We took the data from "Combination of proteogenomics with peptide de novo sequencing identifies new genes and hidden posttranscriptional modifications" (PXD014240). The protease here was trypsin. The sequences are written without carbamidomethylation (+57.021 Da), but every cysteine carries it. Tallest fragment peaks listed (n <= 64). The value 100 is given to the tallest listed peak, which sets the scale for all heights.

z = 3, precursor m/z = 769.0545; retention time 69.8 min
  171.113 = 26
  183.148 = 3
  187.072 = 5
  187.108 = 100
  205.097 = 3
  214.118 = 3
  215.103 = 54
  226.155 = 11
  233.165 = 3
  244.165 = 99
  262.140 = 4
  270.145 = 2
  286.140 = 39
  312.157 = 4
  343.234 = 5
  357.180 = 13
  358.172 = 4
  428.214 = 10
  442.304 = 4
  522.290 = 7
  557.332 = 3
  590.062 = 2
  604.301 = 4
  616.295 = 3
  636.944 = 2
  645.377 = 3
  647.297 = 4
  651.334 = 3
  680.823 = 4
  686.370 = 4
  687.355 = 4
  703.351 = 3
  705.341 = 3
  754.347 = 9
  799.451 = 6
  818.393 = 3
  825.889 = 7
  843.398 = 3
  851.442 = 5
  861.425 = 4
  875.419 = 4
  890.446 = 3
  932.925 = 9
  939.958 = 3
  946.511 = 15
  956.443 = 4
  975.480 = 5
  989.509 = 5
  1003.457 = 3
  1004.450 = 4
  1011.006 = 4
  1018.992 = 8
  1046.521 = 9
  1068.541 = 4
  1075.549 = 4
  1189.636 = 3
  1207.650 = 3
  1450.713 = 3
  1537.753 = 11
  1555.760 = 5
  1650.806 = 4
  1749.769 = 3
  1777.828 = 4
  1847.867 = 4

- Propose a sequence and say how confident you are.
  DVAAAVSHHDNLEFLEDVVPK
Certainty: 0.99

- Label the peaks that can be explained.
  171.113 -> int VA | 187.108 -> a2 | 214.118 -> int AAA | 215.103 -> b2 | 226.155 -> y2-H2O | 244.165 -> y2 | 286.140 -> b3 | 343.234 -> y3 | 357.180 -> b4 | 428.214 -> b5 | 442.304 -> y4 | 557.332 -> y5 | 686.370 -> y6 | 799.451 -> y7 | 1003.457 -> b10 | 1537.753 -> y13-NH3

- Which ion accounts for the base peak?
  What appears at m/z 187.108 is a2, namely the first 2 residues (DV), charge 1+, minus CO.